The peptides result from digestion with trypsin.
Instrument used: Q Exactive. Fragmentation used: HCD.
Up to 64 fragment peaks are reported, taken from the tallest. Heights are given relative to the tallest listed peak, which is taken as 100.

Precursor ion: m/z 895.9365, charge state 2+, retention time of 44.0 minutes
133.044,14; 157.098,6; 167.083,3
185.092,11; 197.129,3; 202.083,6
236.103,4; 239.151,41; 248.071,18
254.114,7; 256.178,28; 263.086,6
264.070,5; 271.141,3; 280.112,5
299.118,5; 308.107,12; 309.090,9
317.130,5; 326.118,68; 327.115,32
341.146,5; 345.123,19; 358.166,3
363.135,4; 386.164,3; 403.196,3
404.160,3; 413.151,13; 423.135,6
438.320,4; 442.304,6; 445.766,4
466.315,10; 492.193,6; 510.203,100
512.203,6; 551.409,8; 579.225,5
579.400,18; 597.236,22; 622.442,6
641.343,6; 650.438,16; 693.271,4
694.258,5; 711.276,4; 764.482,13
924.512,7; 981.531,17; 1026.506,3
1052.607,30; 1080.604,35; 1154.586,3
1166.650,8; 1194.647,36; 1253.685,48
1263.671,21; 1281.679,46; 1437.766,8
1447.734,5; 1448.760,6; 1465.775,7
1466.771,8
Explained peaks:
mz,ion
326.118,y2 +C[+57.0215]F
413.151,y3 +S
510.203,y4 +P
597.236,y5 +S
711.276,y6 +N
256.178,b2 +VR
466.315,b4 +PL
579.400,b5 +L
650.438,b6 +A
764.482,b7 +N
924.512,b8 +C[+57.0215]
981.531,b9 +G
1080.604,b10 +V
1194.647,b11 +N
1281.679,b12 +S
641.343,b12++
1465.775,b14 +PS
308.107,y2-H2O
492.193,y4-H2O
579.225,y5-H2O
693.271,y6-H2O
694.258,y6-NH3
239.151,b2-NH3
1263.671,b12-H2O
438.320,a4
622.442,a6
1052.607,a10
1166.650,a11
1253.685,a12
1437.766,a14
157.098,int GV
167.083,int SP-H2O
185.092,int SP
202.083,int NS
248.071,int SC[+57.0215]
271.141,int GVN
317.130,int C[+57.0215]GV
327.115,int PSC[+57.0215]-H2O
345.123,int PSC[+57.0215]
133.044,imm(C(cam))
1466.771,b14 13C
Peptide call: VRPLLANC[+57.0215]GVNSPSC[+57.0215]F - almost certain
Mods: carbamidomethylation on C8 and carbamidomethylation on C15
Molecular formula: C76H123N23O23S2
Calculated monoisotopic mass: 1789.8604 Da
Precursor error: -1.1 ppm
Cleavages seen: 12 of 15
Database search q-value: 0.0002
Protein: Bifunctional inhibitor/lipid-transfer protein/seed storage 2S albumin superfamily protein (ATLTP44, Q9FJ65)
Residues: 89-104
Observed mass: 1789.858 Da